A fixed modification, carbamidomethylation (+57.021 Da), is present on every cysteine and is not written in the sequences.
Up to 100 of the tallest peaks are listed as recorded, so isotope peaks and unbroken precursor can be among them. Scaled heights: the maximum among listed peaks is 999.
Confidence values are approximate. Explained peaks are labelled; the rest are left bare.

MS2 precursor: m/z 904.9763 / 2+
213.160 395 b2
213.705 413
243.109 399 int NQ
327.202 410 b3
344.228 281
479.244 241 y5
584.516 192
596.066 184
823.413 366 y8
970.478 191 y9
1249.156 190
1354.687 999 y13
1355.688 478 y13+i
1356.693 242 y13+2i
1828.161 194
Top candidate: IVNQPSSLFGSK(+72.02)SASSK - 40%
Neutral mass: 1807.938 Da

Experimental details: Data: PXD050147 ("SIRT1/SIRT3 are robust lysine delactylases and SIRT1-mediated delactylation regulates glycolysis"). Sampled organism(s): Homo sapiens. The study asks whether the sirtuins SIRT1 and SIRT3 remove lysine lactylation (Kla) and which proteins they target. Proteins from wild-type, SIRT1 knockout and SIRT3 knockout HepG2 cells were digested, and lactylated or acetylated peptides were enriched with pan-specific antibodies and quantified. Conditions of this sample: strain: HepG2; material: cells; health: hepatoblastoma; genotype: wild type; extract: lysine lactylation peptide enrichment (pan anti-Kla). Peptides were produced with trypsin as the protease. Instrument and fragmentation method: Q Exactive HF, HCD.